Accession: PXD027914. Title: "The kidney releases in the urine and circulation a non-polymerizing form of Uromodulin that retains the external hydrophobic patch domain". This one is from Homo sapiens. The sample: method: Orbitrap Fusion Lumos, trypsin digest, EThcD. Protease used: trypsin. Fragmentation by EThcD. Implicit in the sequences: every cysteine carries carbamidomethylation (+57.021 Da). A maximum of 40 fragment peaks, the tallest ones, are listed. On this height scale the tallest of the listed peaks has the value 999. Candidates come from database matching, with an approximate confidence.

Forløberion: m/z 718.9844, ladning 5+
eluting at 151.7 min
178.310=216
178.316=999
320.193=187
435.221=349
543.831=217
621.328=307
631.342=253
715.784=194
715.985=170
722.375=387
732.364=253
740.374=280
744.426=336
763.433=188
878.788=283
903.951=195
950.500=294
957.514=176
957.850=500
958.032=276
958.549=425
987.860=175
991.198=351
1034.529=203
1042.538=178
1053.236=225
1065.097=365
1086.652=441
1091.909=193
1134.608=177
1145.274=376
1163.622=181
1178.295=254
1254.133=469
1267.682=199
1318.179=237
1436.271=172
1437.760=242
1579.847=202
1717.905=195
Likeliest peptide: SSKDVPLTIKDPAVGFLETISPGYSIHTYLWR
Reliability: probable, 90%
Modified residues: none | Monoisotopic mass: 3589.8821 Da | Precursor error: +1.0 ppm | Share of listed intensity explained: 58% | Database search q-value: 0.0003 | Species: Homo sapiens
Fragment matches: 740.37 (y12++), 621.33 (z4), 722.38 (z5 +T), 732.36 (z12++), 903.95 (z15++ +ETI), 878.79 (z23+++), 987.86 (z26+++ +LTI), 1053.24 (z28+++ +VP), 320.19 (c3 +SSK), 435.22 (c4 +D), 631.34 (c6 +VP), 744.43 (c7 +L), 958.55 (c9 +TI), 1086.65 (c10 +K), 543.83 (c10++), 763.43 (c15++), 958.03 (c18++ +FLE), 1065.10 (c20++ +TI), 957.51 (c27+++), 991.20 (c28+++ +T), 1145.27 (c31+++ +YLW), 957.85 (c27+++ isotope)